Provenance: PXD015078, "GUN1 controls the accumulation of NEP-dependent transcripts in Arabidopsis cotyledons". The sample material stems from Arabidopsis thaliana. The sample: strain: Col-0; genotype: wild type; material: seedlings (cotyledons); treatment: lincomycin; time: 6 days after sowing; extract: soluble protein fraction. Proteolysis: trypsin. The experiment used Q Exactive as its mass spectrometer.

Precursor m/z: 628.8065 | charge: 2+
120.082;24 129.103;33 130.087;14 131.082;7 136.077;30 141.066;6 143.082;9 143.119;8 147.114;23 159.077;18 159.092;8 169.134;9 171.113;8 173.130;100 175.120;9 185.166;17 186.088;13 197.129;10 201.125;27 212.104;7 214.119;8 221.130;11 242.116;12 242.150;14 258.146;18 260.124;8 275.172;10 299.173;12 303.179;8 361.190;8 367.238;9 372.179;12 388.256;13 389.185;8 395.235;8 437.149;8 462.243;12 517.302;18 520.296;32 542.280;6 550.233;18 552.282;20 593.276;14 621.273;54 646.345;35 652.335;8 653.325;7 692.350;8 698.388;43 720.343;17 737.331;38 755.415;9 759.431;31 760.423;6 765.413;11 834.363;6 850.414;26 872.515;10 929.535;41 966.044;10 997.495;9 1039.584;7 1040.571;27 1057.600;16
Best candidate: TGTFLGSMWEK
Assignment confidence: 0.99
Could also be: none in contention
Mods: none
Elemental formula: C57H85N13O17S
Monoisotopic mass: 1255.5907 Da
Precursor mass error: +6.2 ppm
Intensity explained: 26%
Bond coverage: 7 of 10
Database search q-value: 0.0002
Stretches of unproven order: T1-G2, G6-S7, W9-E10
Explained peaks: y1 147.114; y3 462.243; y4 593.276; y6 737.331; y7 850.414; y8 997.495; b2 159.077; b3 260.124; y1-H2O 129.103; y1-NH3 130.087; y2-H2O 258.146; b2-H2O 141.066; b3-H2O 242.116; b4-H2O 389.185; a2 131.082; F immonium 120.082; W immonium 159.092